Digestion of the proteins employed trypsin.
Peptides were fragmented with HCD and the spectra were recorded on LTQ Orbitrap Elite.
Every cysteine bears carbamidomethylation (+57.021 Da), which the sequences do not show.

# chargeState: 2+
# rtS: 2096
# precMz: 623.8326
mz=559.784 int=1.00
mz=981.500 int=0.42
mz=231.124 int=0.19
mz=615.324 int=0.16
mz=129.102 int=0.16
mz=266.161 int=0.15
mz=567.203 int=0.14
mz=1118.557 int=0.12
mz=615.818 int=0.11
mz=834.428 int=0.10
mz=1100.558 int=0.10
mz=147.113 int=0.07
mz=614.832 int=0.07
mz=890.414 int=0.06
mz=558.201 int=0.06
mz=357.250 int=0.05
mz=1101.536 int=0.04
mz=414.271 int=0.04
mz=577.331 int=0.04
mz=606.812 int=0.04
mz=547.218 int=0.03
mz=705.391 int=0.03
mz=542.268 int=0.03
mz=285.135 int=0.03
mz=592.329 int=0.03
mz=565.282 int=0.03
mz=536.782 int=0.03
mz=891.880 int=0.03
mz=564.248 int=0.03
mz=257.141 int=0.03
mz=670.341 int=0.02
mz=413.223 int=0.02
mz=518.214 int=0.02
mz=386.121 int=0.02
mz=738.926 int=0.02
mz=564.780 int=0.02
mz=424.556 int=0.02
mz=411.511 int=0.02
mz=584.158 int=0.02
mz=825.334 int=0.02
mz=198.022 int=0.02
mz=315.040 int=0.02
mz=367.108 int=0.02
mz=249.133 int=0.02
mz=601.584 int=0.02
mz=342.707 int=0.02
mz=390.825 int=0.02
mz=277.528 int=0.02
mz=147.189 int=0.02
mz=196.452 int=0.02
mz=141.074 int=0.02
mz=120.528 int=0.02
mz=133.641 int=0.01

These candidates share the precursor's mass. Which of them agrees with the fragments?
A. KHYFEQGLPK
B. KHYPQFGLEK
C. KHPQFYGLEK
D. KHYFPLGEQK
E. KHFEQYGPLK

Result: E, KHFEQYGPLK. Compare the matched b and y ions: 9 for A, 6 for B, 6 for C, 6 for D and 14 for E.

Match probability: 99%
Labelled peaks:
- 129.10: y1-18
- 147.11: y1
- 249.13: b2-17
- 257.14: int HF-28
- 266.16: b2
- 285.14: int HF
- 357.25: y3
- 413.22: b3
- 414.27: y4
- 542.27: b4
- 559.78: y9^2
- 577.33: y5
- 614.83: p-18^2
- 615.32: p-17^2
- 705.39: y6
- 834.43: y7
- 890.41: b7
- 981.50: y8
- 1100.56: b9
- 1101.54: y9-17
- 1118.56: y9